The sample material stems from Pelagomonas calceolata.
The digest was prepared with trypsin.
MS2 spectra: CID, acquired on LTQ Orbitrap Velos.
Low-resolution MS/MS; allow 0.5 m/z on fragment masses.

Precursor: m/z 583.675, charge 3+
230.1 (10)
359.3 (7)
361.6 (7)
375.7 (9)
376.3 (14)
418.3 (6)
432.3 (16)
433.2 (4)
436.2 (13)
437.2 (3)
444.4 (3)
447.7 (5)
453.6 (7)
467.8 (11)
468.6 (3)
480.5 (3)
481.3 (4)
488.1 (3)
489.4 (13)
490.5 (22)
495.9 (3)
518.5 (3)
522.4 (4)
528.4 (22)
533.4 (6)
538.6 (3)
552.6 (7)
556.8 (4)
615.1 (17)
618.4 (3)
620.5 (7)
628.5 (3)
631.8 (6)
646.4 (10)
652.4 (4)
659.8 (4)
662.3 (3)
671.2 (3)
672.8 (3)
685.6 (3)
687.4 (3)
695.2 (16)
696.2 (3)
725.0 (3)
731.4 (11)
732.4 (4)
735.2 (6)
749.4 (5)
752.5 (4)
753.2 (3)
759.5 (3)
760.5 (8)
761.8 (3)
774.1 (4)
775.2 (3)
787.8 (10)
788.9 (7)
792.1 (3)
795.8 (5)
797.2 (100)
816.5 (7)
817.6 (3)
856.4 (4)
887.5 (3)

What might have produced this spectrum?
[TMT6plex]-MATILSGEK[TMT6plex]NAR
Conf.: 95%

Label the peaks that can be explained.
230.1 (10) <unknown>
359.3 (7) <unknown>
361.6 (7) <unknown>
375.7 (9) <unknown>
376.3 (14) <unknown>
418.3 (6) <unknown>
432.3 (16) <b2>
433.2 (4) <b2 isotope>
436.2 (13) <unknown>
437.2 (3) <unknown>
444.4 (3) <unknown>
447.7 (5) <unknown>
453.6 (7) <unknown>
467.8 (11) <unknown>
468.6 (3) <unknown>
480.5 (3) <unknown>
481.3 (4) <unknown>
488.1 (3) <unknown>
489.4 (13) <unknown>
490.5 (22) <unknown>
495.9 (3) <y7++>
518.5 (3) <unknown>
522.4 (4) <unknown>
528.4 (22) <unknown>
533.4 (6) <b3>
538.6 (3) <unknown>
552.6 (7) <unknown>
556.8 (4) <unknown>
615.1 (17) <unknown>
618.4 (3) <unknown>
620.5 (7) <unknown>
628.5 (3) <unknown>
631.8 (6) <unknown>
646.4 (10) <b4>
652.4 (4) <unknown>
659.8 (4) <unknown>
662.3 (3) <unknown>
671.2 (3) <unknown>
672.8 (3) <unknown>
685.6 (3) <unknown>
687.4 (3) <unknown>
695.2 (16) <y11++>
696.2 (3) <unknown>
725.0 (3) <unknown>
731.4 (11) <a5>
732.4 (4) <unknown>
735.2 (6) <unknown>
749.4 (5) <unknown>
752.5 (4) <unknown>
753.2 (3) <unknown>
759.5 (3) <b5>
760.5 (8) <unknown>
761.8 (3) <unknown>
774.1 (4) <unknown>
775.2 (3) <unknown>
787.8 (10) <b11++>
788.9 (7) <unknown>
792.1 (3) <unknown>
795.8 (5) <unknown>
797.2 (100) <unknown>
816.5 (7) <unknown>
817.6 (3) <unknown>
856.4 (4) <unknown>
887.5 (3) <unknown>

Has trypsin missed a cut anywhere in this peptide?
1 in total, after K9.

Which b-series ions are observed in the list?
b2, b3, b4, b5 and b11.

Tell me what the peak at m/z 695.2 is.
Peak at m/z 695.2, assigned y11++: the last 11 residues (ATILSGEKNAR), charge 2+.